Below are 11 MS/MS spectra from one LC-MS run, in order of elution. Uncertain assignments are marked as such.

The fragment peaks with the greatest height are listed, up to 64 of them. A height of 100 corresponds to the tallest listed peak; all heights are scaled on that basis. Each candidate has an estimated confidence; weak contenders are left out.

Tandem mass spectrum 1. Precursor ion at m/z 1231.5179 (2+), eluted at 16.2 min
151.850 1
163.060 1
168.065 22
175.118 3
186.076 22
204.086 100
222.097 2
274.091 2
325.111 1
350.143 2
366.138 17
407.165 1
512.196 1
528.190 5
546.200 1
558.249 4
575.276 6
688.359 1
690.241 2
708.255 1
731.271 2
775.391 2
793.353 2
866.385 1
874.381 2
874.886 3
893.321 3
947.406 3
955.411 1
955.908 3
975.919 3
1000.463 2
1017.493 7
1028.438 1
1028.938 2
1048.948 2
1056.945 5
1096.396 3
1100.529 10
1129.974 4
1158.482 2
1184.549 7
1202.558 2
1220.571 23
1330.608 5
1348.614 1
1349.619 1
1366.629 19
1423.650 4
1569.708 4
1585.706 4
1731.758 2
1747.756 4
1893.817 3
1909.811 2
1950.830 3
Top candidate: N[Glycan:HexNAc4Hex3Fuc1]QSLPSSER (90%)
Backbone bonds with an ion: 4 of 8
Precursor neutral mass: 2461.021 Da
Annotated peaks: 175.118 (y1+), 575.276 (y5+), 688.359 (y6+), 775.391 (y7+), 558.249 (y5-NH3+), 168.065 (HexNAc-2H2O), 186.076 (HexNAc-H2O), 204.086 (HexNAc), 366.138 (HexHexNAc), 512.196 (HexHexNAcFuc), 528.190 (Hex2HexNAc), 793.353 (Y3++), 874.381 (Y4++), 955.411 (Y5++), 1017.493 (Y0+), 1220.571 (Y1+), 1366.629 (Y1+Fuc+), 1423.650 (Y2+), 1569.708 (Y2+Fuc+), 1585.706 (Y3+), 1747.756 (Y4+), 1909.811 (Y5+), 874.886 (Y4++ isotope), 955.908 (Y5++ isotope)

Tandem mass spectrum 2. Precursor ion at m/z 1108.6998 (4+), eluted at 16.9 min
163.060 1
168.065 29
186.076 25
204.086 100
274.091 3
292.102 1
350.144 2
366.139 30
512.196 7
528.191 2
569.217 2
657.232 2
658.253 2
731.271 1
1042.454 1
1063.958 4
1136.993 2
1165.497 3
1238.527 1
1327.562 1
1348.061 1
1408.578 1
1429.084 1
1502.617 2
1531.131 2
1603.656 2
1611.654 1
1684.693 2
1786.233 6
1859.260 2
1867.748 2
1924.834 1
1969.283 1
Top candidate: not identified
Precursor neutral mass: 4430.770 Da

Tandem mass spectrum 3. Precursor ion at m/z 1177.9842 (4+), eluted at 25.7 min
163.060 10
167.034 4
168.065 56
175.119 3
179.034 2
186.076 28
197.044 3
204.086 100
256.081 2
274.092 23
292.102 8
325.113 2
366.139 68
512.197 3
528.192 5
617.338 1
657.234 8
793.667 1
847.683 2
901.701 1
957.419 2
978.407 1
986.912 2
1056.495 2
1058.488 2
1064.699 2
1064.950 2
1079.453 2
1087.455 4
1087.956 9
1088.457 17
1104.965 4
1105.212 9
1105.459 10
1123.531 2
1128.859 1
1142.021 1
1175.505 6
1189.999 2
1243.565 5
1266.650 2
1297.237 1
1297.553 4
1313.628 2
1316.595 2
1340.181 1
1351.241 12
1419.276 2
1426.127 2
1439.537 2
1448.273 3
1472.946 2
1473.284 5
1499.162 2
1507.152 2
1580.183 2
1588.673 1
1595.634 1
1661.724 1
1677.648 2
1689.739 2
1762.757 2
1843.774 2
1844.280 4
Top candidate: WPAEKEN[Glycan:HexNAc5Hex6Fuc1NeuAc1]DTGVVHQVEEC[Carbamidomethyl]R isolated at M+1 (90%)
Backbone bonds with an ion: 4 of 18
Precursor neutral mass: 4707.908 Da (M+1 peak)
Annotated peaks: 175.119 (y1+), 957.419 (y7+), 1056.495 (y8+), 1313.628 (y11+), 168.065 (HexNAc-2H2O), 186.076 (HexNAc-H2O), 204.086 (HexNAc), 274.092 (NeuAc-H2O), 292.102 (NeuAc), 366.139 (HexHexNAc), 512.197 (HexHexNAcFuc), 528.192 (Hex2HexNAc), 657.234 (HexHexNAcNeuAc), 1142.021 (Y0++), 1243.565 (Y1++), 1316.595 (Y1+Fuc++), 1426.127 (Y3++), 1507.152 (Y4++)

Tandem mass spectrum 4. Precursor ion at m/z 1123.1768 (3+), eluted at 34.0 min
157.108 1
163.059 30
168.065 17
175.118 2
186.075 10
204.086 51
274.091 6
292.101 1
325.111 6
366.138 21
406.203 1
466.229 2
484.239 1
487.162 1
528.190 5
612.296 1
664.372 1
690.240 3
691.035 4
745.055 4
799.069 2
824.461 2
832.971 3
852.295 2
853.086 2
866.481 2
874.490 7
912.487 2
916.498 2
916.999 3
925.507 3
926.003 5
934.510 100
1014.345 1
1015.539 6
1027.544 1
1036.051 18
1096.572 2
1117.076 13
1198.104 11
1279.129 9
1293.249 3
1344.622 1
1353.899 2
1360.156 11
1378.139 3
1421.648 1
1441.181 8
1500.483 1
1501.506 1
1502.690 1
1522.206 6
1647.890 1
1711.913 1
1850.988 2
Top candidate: RPPLAELAALNLSGSR carrying about 1703 Da of N-glycan of unsettled composition (90%)
Precursor neutral mass: 3366.509 Da
Annotated peaks: 175.118 (y1+), 406.203 (y4+), 664.372 (b6+), 157.108 (y1-H2O+), 168.065 (HexNAc-2H2O), 186.075 (HexNAc-H2O), 204.086 (HexNAc), 366.138 (HexHexNAc), 528.190 (Hex2HexNAc), 691.035 (Y2+++), 745.055 (Y3+++), 799.069 (Y4+++), 832.971 (Y0++), 853.086 (Y5+++), 934.510 (Y1++), 1036.051 (Y2++), 1117.076 (Y3++), 1198.104 (Y4++), 1279.129 (Y5++)

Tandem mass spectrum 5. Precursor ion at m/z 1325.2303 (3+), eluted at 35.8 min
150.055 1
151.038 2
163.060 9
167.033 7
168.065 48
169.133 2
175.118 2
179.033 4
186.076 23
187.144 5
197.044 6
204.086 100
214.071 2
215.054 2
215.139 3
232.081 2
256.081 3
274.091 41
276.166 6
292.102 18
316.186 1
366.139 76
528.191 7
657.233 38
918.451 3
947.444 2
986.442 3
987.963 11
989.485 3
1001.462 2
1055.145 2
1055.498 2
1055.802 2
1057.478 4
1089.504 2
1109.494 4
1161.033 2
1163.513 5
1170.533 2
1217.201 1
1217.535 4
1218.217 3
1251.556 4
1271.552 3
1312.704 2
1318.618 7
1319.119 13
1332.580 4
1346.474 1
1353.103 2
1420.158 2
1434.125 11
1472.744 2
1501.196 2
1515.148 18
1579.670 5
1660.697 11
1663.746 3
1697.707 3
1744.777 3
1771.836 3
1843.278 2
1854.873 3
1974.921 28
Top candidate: VC[Carbamidomethyl]QDC[Carbamidomethyl]PLLAPLNDTR, glycosylated (about 2200 Da of glycan, composition uncertain), taking the precursor as the M+2 isotope peak (90%)
Precursor neutral mass: 3972.669 Da
Annotated peaks: 175.118 (y1+), 276.166 (y2+), 986.442 (b8+), 1057.478 (b9+), 168.065 (HexNAc-2H2O), 186.076 (HexNAc-H2O), 204.086 (HexNAc), 366.139 (HexHexNAc), 528.191 (Hex2HexNAc), 987.963 (Y1++), 1089.504 (Y2++), 1170.533 (Y3++), 1251.556 (Y4++), 1332.580 (Y5++), 1771.836 (Y0+), 1974.921 (Y1+)

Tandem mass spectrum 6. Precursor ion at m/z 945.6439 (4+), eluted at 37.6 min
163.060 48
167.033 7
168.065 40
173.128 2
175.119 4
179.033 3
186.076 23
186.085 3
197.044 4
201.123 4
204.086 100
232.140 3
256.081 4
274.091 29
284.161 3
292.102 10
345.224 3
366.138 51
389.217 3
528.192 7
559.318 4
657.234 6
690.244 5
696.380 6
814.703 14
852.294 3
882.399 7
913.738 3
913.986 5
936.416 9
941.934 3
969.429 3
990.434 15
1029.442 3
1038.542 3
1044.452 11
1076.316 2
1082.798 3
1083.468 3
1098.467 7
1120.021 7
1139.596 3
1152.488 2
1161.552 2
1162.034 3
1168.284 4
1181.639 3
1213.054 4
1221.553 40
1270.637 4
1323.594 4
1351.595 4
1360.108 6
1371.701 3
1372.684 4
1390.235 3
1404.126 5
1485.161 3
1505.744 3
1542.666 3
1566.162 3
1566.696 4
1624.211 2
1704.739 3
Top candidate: VTTYC[Carbamidomethyl]NETMTGWVHDVLGR with an N-glycan of about 1541 Da, composition not settled (90%)
Precursor neutral mass: 3778.546 Da
Annotated peaks: 175.119 (y1+), 232.140 (y2+), 345.224 (y3+), 559.318 (y5+), 696.380 (y6+), 1038.542 (y9+), 1139.596 (y10+), 1270.637 (y11+), 1371.701 (y12+), 969.429 (y16++), 201.123 (b2+), 389.217 (y7-H2O++), 284.161 (b3-H2O+), 173.128 (a2+), 168.065 (HexNAc-2H2O), 186.076 (HexNAc-H2O), 204.086 (HexNAc), 366.138 (HexHexNAc), 528.192 (Hex2HexNAc), 814.703 (Y1+++), 882.399 (Y2+++), 936.416 (Y3+++), 990.434 (Y4+++), 1044.452 (Y5+++), 1120.021 (Y0++), 1221.553 (Y1++), 1404.126 (Y3++), 1485.161 (Y4++), 1566.162 (Y5++)

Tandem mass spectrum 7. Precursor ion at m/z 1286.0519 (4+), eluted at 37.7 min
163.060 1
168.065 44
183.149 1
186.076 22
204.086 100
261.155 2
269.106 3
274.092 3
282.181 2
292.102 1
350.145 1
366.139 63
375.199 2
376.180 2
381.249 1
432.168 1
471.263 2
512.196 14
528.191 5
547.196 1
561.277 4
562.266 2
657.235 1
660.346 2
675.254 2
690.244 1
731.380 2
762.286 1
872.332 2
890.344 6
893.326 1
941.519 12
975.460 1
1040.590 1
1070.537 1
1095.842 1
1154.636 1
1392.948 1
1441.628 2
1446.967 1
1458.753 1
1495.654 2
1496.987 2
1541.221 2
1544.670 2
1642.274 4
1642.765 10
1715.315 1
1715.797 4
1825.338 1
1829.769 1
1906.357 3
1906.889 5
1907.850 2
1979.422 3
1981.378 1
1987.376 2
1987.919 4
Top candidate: no peptide assigned
Precursor neutral mass: 5140.178 Da

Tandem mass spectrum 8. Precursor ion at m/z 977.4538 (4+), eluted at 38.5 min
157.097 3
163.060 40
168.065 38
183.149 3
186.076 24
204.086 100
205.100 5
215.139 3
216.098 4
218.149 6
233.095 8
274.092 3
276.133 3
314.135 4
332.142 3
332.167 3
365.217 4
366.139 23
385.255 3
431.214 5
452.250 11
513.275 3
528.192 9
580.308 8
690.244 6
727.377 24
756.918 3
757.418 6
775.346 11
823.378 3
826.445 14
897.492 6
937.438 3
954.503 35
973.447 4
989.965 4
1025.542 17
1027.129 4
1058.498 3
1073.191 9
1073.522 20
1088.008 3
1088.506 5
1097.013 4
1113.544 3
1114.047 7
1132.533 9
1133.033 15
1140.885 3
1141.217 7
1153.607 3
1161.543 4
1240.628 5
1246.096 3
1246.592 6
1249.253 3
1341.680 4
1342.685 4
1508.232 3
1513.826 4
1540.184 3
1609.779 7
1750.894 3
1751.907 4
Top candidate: GHHVSQEPWN[Glycan:HexNAc2Hex3]SSITLTSQAGAVFQSFAK (90%)
Backbone bonds with an ion: 13 of 27
Precursor neutral mass: 3905.786 Da
Annotated peaks: 218.149 (y2+), 365.217 (y3+), 452.250 (y4+), 580.308 (y5+), 727.377 (y6+), 826.445 (y7+), 954.503 (y9+), 1025.542 (y10+), 513.275 (y10++), 1153.607 (y11+), 1240.628 (y12+), 1341.680 (y13+), 431.214 (b4+), 775.346 (b7+), 314.135 (b3-H2O+), 168.065 (HexNAc-2H2O), 186.076 (HexNAc-H2O), 204.086 (HexNAc), 366.139 (HexHexNAc), 528.192 (Hex2HexNAc), 1073.191 (Y1+++), 1140.885 (Y2+++), 215.139 (int IT), 216.098 (int SQ), 276.133 (int FQ), 1073.522 (Y1+++ isotope), 1141.217 (Y2+++ isotope), 1342.685 (y13+ isotope)

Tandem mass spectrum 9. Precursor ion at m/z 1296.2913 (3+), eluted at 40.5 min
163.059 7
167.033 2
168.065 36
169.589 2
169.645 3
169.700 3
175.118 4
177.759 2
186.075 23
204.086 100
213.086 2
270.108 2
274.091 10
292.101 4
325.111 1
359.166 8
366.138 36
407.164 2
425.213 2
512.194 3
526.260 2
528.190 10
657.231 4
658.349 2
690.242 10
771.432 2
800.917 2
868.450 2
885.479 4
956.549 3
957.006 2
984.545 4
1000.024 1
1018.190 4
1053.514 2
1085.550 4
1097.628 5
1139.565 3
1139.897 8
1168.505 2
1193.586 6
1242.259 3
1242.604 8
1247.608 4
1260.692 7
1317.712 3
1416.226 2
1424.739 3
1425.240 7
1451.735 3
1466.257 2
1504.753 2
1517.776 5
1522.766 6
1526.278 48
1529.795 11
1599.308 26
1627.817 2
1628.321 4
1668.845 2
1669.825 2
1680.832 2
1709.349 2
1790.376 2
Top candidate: RSDSVILNVLYGPDAPTISPLNTSYR carrying about 1038 Da of N-glycan of unsettled composition (90%)
Precursor neutral mass: 3885.852 Da
Annotated peaks: 175.118 (y1+), 425.213 (y3+), 526.260 (y4+), 359.166 (b3+), 658.349 (b6+), 771.432 (b7+), 885.479 (b8+), 984.545 (b9+), 1097.628 (b10+), 1260.692 (b11+), 1317.712 (b12+), 1529.795 (b14+), 800.917 (b15++), 1000.024 (b19++), 868.450 (b8-NH3+), 956.549 (a9+), 168.065 (HexNAc-2H2O), 186.075 (HexNAc-H2O), 204.086 (HexNAc), 366.138 (HexHexNAc), 512.194 (HexHexNAcFuc), 528.190 (Hex2HexNAc), 1085.550 (Y2+++), 1139.565 (Y3+++), 1193.586 (Y4+++), 1247.608 (Y5+++), 1424.739 (Y0++), 1526.278 (Y1++), 1599.308 (Y1+Fuc++), 1627.817 (Y2++), 213.086 (int PD), 270.108 (int GPD), 1139.897 (Y3+++ isotope), 1425.240 (Y0++ isotope), 1628.321 (Y2++ isotope)

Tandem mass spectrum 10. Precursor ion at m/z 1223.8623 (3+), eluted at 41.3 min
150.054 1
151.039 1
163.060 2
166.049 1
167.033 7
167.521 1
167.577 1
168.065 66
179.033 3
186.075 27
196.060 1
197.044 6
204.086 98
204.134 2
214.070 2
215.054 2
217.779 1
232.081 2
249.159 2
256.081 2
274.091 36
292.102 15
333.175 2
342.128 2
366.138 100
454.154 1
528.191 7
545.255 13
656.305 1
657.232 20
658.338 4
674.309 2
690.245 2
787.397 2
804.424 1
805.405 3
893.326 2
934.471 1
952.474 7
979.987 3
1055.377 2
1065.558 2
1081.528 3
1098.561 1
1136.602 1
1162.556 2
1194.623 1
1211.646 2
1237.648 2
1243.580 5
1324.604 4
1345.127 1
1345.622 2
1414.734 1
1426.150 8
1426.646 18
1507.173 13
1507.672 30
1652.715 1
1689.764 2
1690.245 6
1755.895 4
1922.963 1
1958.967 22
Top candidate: YLGN[Glycan:HexNAc4Hex5NeuAc1]ATAIFFLPDEGK (90%)
Backbone bonds with an ion: 9 of 15
Precursor neutral mass: 3668.565 Da
Annotated peaks: 204.134 (y2+), 333.175 (y3+), 545.255 (y5+), 658.338 (y6+), 805.405 (y7+), 952.474 (y8+), 1065.558 (y9+), 1136.602 (y10+), 1237.648 (y11+), 804.424 (b8+), 1098.561 (b10+), 1211.646 (b11+), 674.309 (b7-NH3+), 787.397 (b8-NH3+), 934.471 (b9-NH3+), 1081.528 (b10-NH3+), 1194.623 (b11-NH3+), 249.159 (a2+), 168.065 (HexNAc-2H2O), 186.075 (HexNAc-H2O), 204.086 (HexNAc), 274.091 (NeuAc-H2O), 292.102 (NeuAc), 366.138 (HexHexNAc), 528.191 (Hex2HexNAc), 657.232 (HexHexNAcNeuAc), 979.987 (Y1++), 1162.556 (Y3++), 1243.580 (Y4++), 1324.604 (Y5++), 1755.895 (Y0+), 1958.967 (Y1+), 342.128 (int PDE)

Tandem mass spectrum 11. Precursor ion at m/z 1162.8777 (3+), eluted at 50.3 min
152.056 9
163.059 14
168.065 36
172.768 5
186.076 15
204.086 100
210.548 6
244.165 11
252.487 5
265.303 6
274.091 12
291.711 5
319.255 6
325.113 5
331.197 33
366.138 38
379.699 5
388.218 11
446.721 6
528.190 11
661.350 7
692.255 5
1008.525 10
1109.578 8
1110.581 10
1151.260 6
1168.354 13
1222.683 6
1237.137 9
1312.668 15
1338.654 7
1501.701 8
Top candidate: no peptide assigned
Precursor neutral mass: 3485.611 Da

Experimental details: Tissue samples come in paired C and N pieces from nine donors (G2–G10), possibly cancer and adjacent normal tissue. Plasma and RB samples were processed in triplicate with additional pretreatment variants (SMSC, RPR). Proteins were cut into peptides with trypsin. Fragmentation used: HCD.